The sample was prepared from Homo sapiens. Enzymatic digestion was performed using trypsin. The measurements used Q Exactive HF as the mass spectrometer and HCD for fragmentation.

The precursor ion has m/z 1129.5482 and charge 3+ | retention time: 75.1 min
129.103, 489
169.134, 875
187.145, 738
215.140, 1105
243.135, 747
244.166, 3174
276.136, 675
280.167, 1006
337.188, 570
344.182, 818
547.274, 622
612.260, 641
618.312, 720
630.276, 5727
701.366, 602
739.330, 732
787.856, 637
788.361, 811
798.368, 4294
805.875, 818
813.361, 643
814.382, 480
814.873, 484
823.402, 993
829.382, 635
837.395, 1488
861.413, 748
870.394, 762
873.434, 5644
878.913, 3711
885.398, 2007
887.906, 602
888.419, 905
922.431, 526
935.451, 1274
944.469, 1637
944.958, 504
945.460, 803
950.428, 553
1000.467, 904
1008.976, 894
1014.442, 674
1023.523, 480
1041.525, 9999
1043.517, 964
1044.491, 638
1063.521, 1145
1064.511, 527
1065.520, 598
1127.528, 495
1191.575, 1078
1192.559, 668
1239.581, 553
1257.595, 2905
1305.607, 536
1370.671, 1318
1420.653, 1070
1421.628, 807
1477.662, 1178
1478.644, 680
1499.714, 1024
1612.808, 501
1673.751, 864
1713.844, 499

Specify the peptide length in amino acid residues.
Residues: 32.

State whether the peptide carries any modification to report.
Yes, this peptide has oxidation on M5.

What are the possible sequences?
FGAYM[+15.9949]QVHIQNDGPVTIELESPAPGTATSDPK
How sure: high, 99%

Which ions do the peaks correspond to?
244.166 is y2 | 547.274 is y5 | 618.312 is y6 | 873.434 is y9 | 944.469 is y10 | 1041.525 is y11 | 1257.595 is y13 | 1370.671 is y14 | 1499.714 is y15 | 1612.808 is y16 | 1713.844 is y17 | 276.136 is b3 | 813.361 is b7 | 950.428 is b8 | 1063.521 is b9 | 1191.575 is b10 | 1305.607 is b11 | 1420.653 is b12 | 1477.662 is b13 | 739.330 is b13^2+ | 787.856 is b14^2+ | 1673.751 is b15 | 837.395 is b15^2+ | 887.906 is b16^2+ | 1008.976 is b18^2+ | 1065.520 is b19^2+ | 129.103 is y1-H2O | 1023.523 is y11-H2O | 1239.581 is y13-H2O | 878.913 is b16-H2O^2+ | 935.451 is b17-H2O^2+ | 1000.467 is b18-NH3^2+ | 922.431 is a8 | 187.145 is int TI-CO | 215.140 is int TI | 243.135 is int IE | 344.182 is int TIE | 788.361 is b14^2+ isotope

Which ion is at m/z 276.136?
Peak m/z 276.136 -> b3: the first 3 residues (FGA), charge 1+.